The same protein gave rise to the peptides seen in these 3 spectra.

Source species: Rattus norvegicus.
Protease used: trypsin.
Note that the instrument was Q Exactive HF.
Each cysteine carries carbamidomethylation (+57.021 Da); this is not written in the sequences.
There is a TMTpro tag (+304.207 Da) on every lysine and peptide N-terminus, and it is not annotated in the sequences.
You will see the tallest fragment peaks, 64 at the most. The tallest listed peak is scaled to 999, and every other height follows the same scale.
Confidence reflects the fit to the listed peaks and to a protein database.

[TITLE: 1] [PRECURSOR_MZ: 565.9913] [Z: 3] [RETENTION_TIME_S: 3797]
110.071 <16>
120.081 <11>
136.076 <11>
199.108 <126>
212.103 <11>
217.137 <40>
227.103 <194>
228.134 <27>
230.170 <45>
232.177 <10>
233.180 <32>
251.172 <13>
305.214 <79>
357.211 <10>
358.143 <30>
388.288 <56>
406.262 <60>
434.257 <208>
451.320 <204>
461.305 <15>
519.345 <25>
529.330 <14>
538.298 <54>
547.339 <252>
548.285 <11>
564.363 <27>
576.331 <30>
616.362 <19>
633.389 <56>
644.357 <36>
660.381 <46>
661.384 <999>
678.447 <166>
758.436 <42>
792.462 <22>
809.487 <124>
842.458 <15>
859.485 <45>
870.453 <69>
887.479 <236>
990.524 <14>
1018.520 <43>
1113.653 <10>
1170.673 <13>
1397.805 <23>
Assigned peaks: 199.108 is internal PE-CO, 212.103 is internal NP, 227.103 is internal PE, 228.134 is internal IN, 305.214 is cleaved tag, 358.143 is internal PEM, 406.262 is a1, 434.257 is b1, 451.320 is y1, 519.345 is a2, 529.330 is b2-H2O, 547.339 is b2, 633.389 is a3, 644.357 is b3-NH3, 661.384 is b3, 678.447 is y3, 758.436 is b4, 792.462 is y4-NH3, 809.487 is y4, 859.485 is a5, 870.453 is b5-NH3, 887.479 is b5, 990.524 is a6, 1018.520 is b6
Suggested sequence: EINPEMLNK 99%

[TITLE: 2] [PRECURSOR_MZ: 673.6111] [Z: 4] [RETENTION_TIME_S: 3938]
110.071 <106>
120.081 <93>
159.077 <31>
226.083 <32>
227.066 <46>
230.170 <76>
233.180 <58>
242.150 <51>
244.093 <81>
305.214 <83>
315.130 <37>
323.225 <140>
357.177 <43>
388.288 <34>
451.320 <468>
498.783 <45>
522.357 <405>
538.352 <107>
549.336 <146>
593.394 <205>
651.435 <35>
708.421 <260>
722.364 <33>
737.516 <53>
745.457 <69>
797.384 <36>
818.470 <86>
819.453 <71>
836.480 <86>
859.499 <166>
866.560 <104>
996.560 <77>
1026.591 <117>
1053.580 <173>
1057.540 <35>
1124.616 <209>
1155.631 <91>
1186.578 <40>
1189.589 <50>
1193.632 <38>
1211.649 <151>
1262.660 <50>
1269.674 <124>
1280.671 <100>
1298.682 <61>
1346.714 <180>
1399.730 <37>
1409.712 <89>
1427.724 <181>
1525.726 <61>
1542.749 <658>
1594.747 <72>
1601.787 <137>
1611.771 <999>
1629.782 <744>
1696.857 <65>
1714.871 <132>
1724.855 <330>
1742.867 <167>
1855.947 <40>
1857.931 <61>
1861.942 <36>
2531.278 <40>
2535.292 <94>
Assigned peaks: 110.071 is H immonium, 120.081 is F immonium, 159.077 is internal AS, 242.150 is internal LQ, 244.093 is internal QD, 305.214 is cleaved tag, 315.130 is internal QDA, 357.177 is internal LQD, 451.320 is y1, 498.783 is b6++, 522.357 is y2, 549.336 is b2, 593.394 is y3, 708.421 is y4, 745.457 is b4, 818.470 is y5-H2O, 819.453 is y5-NH3, 836.480 is y5, 859.499 is b5, 996.560 is b6, 1053.580 is b7, 1124.616 is b8, 1193.632 is b9-H2O, 1211.649 is b9, 1280.671 is b10-H2O, 1298.682 is b10, 1399.730 is a11, 1409.712 is b11-H2O, 1427.724 is b11, 1525.726 is b12-NH3, 1542.749 is b12, 1601.787 is a13, 1611.771 is b13-H2O, 1629.782 is b13, 1714.871 is a14, 1724.855 is b14-H2O, 1742.867 is b14, 1855.947 is b15
Suggested sequence: PFPVNHGASSEDSLLQDAAK 98%

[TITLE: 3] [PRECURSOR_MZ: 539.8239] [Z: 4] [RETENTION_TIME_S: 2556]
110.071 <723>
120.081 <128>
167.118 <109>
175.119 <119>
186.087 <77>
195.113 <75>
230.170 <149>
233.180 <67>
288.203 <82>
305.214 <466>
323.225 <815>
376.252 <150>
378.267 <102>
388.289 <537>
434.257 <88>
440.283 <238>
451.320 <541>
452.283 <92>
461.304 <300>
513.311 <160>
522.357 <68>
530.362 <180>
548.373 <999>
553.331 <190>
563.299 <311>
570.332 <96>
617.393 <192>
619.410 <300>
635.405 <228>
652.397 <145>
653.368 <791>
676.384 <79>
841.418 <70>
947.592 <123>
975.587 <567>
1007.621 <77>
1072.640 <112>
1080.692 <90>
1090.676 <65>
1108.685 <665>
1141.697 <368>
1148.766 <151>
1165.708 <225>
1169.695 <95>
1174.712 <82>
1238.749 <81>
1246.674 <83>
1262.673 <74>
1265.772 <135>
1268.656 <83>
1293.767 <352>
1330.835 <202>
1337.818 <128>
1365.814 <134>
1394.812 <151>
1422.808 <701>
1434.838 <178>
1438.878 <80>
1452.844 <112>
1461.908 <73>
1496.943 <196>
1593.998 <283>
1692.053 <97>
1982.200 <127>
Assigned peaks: 305.214 is cleaved tag, 434.257 is b1, 451.320 is y1, 530.362 is y2-H2O, 548.373 is y2, 563.299 is b2, 617.393 is y3-H2O, 635.405 is y3, 676.384 is b3, 1080.692 is a4, 1090.676 is b4-H2O, 1108.685 is b4, 1165.708 is b5, 1265.772 is a6, 1293.767 is b6, 1394.812 is a7, 1422.808 is b7
Suggested sequence: EELKGQEVSPK 99%

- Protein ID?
  Ubiquitin carboxyl-terminal hydrolase isozyme L1 (Uchl1, Q00981).

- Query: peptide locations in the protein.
  EINPEMLNK (7-15), EELKGQEVSPK (68-78), PFPVNHGASSEDSLLQDAAK (180-199).

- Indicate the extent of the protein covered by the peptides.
  18% of the protein: 40 of 223 residues.